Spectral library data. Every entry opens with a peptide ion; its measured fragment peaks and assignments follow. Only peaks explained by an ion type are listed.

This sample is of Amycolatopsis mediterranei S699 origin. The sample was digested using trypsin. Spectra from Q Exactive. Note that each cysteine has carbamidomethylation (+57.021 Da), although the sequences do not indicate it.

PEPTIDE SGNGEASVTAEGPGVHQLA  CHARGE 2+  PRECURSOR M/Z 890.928
<pre>
{266.124, 9.5} = int. HQ
{316.122, 15.0} = b4
{427.156, 12.6} = b5-18
{428.142, 16.3} = b5-17
{468.253, 50.6} = y4
{498.193, 11.3} = b6-18
{499.179, 13.0} = b6-17
{585.218, 10.8} = b7-18
{721.393, 30.9} = y7
{778.423, 73.7} = y8
{907.453, 40.1} = y9
{978.495, 38.6} = y10
{1079.545, 100.0} = y11
{1178.611, 41.6} = y12
{1247.633, 10.8} = y13-18
{1265.645, 77.3} = y13
{1336.670, 37.5} = y14
</pre>
Conf.: confident, 99%

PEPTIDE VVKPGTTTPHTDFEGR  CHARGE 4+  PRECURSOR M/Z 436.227
<pre>
{120.081, 25.9} = imm(F)
{171.149, 45.5} = a2
{175.119, 30.3} = y1
{232.140, 39.1} = y2
{422.197, 23.4} = y7-18^2+
{431.193, 19.0} = y7^2+
{472.557, 27.8} = y13^3+
{479.722, 39.7} = y8^2+
{508.250, 36.6} = y4
{623.276, 30.1} = y5
{659.803, 25.3} = y12^2+
{699.324, 35.7} = y13-18^2+
{708.330, 82.3} = y13^2+
{724.322, 55.9} = y6
{958.438, 100.0} = y8
</pre>
Conf.: confident, 99%

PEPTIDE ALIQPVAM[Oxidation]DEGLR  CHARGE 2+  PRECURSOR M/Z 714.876
<pre>
{101.071, 7.3} = imm(Q)
{157.133, 18.7} = a2
{175.118, 8.5} = y1
{185.128, 52.3} = b2
{242.149, 34.6} = int. IQ
{298.211, 21.4} = b3
{345.224, 5.7} = y3
{474.268, 10.1} = y4
{502.245, 22.7} = y9^2+
{557.272, 19.2} = y10-18^2+
{589.294, 7.3} = y5
{736.326, 6.1} = y6
{743.366, 5.5} = y7-64
{807.365, 14.2} = y7
{906.430, 5.4} = y8
{939.488, 76.0} = y9-64
{1003.485, 100.0} = y9
{1067.538, 9.2} = y10-64
{1114.510, 9.7} = y10-17
{1131.539, 12.1} = y10
</pre>
Conf.: confident, 99%

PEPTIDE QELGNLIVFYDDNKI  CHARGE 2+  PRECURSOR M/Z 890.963
<pre>
{136.075, 19.5} = imm(Y)
{230.112, 18.3} = a2
{258.108, 71.6} = b2
{285.157, 21.9} = int. LGN
{354.162, 18.8} = b3-17
{371.191, 21.4} = b3
{374.241, 28.4} = y3
{525.226, 28.0} = b5-17
{604.301, 21.7} = y5
{638.312, 100.0} = b6-17
{767.351, 26.7} = y6
{914.421, 74.4} = y7
{1013.484, 98.7} = y8
{1126.584, 21.4} = y9
</pre>
Conf.: confident, 99%